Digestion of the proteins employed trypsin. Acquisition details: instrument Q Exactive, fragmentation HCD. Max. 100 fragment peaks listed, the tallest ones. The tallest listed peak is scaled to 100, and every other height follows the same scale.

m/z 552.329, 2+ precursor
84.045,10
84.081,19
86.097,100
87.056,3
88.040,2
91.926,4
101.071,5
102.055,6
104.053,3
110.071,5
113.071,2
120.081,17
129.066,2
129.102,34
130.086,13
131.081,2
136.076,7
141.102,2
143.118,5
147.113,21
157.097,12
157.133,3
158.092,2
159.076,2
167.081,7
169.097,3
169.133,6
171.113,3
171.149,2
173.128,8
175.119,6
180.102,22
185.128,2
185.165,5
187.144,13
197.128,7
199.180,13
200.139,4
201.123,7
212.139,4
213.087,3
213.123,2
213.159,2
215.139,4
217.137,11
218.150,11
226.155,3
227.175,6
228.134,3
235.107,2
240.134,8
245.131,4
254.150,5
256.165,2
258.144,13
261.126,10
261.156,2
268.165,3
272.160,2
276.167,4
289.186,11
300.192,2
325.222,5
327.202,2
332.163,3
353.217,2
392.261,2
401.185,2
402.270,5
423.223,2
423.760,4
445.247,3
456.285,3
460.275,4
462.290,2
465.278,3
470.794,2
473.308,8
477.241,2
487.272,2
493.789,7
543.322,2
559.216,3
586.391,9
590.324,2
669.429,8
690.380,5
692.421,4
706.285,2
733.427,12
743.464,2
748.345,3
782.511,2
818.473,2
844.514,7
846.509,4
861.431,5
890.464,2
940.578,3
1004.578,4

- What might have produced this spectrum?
  VGTLM(ox)LAIAAK
Confidence in the match: 0.99
Other possibilities: none close

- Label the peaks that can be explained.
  {"y1+": 147.113, "y2+": 218.150, "y3+": 289.186, "y4+": 402.270, "y5+": 473.308, "y6+": 586.391, "y7+": 733.427, "y8+": 846.509, "y8++": 423.760, "y10+": 1004.578, "b2+": 157.097, "b3+": 258.144, "y1-NH3+": 130.086, "y2-H2O+": 200.139, "y2-NH3+": 201.123, "y3-NH3+": 272.160, "y5-NH3+": 456.285, "y7-CH4SO+": 669.429, "y8-CH4SO+": 782.511, "y9-H2O++": 465.278, "y10-CH4SO+": 940.578, "y10-H2O++": 493.789, "b3-H2O+": 240.134, "b4-H2O+": 353.217, "a2+": 129.102, "prec-H2O++": 543.322, "int. GT-CO": 131.081, "int. LA-CO": 157.133, "int. GT": 159.076, "int. LA": 185.128, "int. TL-CO": 187.144, "int. TL-H2O": 197.128, "int. TL": 215.139, "int. AIA": 256.165, "int. LM(ox)": 261.126, "int. AIAA": 327.202, "int. M(ox)LA": 332.163, "int. LM(ox)LA": 445.247, "imm. K-NH3": 84.081, "imm. L/I": 86.097, "imm. M": 104.053}

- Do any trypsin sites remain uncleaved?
  The peptide contains none.